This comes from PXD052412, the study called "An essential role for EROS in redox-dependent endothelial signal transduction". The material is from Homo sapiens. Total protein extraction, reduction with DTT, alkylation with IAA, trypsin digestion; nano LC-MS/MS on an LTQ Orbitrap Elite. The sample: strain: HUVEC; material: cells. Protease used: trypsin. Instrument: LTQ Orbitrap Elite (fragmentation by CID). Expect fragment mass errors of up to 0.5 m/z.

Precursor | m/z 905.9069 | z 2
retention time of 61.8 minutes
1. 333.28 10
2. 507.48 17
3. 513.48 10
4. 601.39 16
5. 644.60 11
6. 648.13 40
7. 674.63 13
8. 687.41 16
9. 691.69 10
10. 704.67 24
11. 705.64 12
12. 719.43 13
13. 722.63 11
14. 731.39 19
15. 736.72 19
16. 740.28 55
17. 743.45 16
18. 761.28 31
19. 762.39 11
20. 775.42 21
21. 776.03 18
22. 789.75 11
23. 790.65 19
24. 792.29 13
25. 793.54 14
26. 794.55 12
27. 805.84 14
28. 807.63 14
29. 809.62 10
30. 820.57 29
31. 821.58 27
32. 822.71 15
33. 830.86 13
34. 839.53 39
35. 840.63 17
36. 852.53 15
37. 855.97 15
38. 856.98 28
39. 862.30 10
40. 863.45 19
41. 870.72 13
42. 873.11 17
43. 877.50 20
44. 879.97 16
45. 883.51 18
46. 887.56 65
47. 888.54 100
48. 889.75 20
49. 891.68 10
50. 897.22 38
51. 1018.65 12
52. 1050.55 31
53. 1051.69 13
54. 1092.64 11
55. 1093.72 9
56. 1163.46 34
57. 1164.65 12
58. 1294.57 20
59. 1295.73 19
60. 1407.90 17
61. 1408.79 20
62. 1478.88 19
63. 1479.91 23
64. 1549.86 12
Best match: ADRDESSPYAAMLAAQD 90%
Modifications: none
Molecular formula: C74H115N21O30S
Intensity explained: 36%
Bond coverage: 9 of 16
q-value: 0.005
Taxon: Homo sapiens
Precursor neutral mass: 1809.799 Da
Cleavage: one end was not made by the enzyme
Ion assignments:
1. 333.28 10 "y3"
2. 507.48 17 "unknown"
3. 513.48 10 "unknown"
4. 601.39 16 "unknown"
5. 644.60 11 "unknown"
6. 648.13 40 "y6 or b12^2"
7. 674.63 13 "unknown"
8. 687.41 16 "unknown"
9. 691.69 10 "unknown"
10. 704.67 24 "unknown"
11. 705.64 12 "unknown"
12. 719.43 13 "y7"
13. 722.63 11 "unknown"
14. 731.39 19 "unknown"
15. 736.72 19 "unknown"
16. 740.28 55 "b14^2"
17. 743.45 16 "b7-H2O"
18. 761.28 31 "b7"
19. 762.39 11 "b7 M+1"
20. 775.42 21 "unknown"
21. 776.03 18 "unknown"
22. 789.75 11 "unknown"
23. 790.65 19 "y8"
24. 792.29 13 "unknown"
25. 793.54 14 "unknown"
26. 794.55 12 "unknown"
27. 805.84 14 "unknown"
28. 807.63 14 "unknown"
29. 809.62 10 "unknown"
30. 820.57 29 "unknown"
31. 821.58 27 "unknown"
32. 822.71 15 "unknown"
33. 830.86 13 "unknown"
34. 839.53 39 "b16^2"
35. 840.63 17 "unknown"
36. 852.53 15 "unknown"
37. 855.97 15 "unknown"
38. 856.98 28 "unknown"
39. 862.30 10 "unknown"
40. 863.45 19 "unknown"
41. 870.72 13 "y16^2"
42. 873.11 17 "unknown"
43. 877.50 20 "unknown"
44. 879.97 16 "unknown"
45. 883.51 18 "unknown"
46. 887.56 65 "unknown"
47. 888.54 100 "unknown"
48. 889.75 20 "unknown"
49. 891.68 10 "unknown"
50. 897.22 38 "p-H2O^2"
51. 1018.65 12 "unknown"
52. 1050.55 31 "y10"
53. 1051.69 13 "y10 M+1"
54. 1092.64 11 "b10"
55. 1093.72 9 "b10 M+1"
56. 1163.46 34 "b11"
57. 1164.65 12 "b11 M+1"
58. 1294.57 20 "b12"
59. 1295.73 19 "b12 M+1"
60. 1407.90 17 "unknown"
61. 1408.79 20 "unknown"
62. 1478.88 19 "b14"
63. 1479.91 23 "unknown"
64. 1549.86 12 "b15"